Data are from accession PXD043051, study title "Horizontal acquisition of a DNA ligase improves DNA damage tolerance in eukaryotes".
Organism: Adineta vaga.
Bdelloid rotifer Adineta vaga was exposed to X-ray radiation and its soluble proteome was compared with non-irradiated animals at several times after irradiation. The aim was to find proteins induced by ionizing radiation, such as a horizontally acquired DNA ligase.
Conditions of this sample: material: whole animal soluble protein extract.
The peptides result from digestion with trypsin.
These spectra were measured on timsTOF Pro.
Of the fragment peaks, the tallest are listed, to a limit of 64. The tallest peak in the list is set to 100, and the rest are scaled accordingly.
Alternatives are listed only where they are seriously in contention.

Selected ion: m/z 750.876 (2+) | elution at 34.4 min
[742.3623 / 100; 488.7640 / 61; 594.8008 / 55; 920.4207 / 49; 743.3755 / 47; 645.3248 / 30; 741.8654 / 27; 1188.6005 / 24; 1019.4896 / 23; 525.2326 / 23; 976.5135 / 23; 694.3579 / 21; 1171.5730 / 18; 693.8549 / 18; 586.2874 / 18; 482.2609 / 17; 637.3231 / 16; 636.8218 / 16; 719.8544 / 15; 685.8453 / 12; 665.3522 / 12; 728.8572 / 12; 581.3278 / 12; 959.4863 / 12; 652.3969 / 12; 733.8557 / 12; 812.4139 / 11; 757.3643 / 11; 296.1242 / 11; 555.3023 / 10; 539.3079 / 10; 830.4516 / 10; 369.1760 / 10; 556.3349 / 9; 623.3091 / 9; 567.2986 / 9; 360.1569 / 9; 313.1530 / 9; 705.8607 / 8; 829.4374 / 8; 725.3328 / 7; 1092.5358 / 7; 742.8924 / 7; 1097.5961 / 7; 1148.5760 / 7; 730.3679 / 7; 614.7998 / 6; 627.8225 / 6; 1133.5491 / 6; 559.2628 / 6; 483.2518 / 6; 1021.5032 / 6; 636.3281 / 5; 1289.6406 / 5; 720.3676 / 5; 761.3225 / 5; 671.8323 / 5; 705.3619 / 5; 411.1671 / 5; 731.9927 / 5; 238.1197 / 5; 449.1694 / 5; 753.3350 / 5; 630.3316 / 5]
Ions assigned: y4 = 556.3349, y6 = 829.4374, y7 = 976.5135, y7^2 = 488.7640, y9 = 1188.6005, y9^2 = 594.8008, y10 = 1289.6406, y10^2 = 645.3248, y11^2 = 693.8549, b3 = 313.1530, b5 = 525.2326, y4-17 = 539.3079, y5-17 = 652.3969, y6-17 = 812.4139, y7-17 = 959.4863, y9-17 = 1171.5730, y9-17^2 = 586.2874, y10-18^2 = 636.3281, y10-17^2 = 636.8218, b3-17 = 296.1242, precursor-18^2 = 741.8654, precursor-17^2 = 742.3623, int PDF = 360.1569, y10-17^2 iso1 = 637.3231, y11^2 iso1 = 694.3579
Peptide candidates:
1. NPTPDFC(+57.02)IQRPR	0.99
Modified residues: carbamidomethylation on C7; Calculated monoisotopic mass: 1499.7303 Da; Bonds covered: 6 of 11; Neutral mass: 1499.737 Da; Residues the ladder does not order: P4-D5, C7-I8, Q9-R12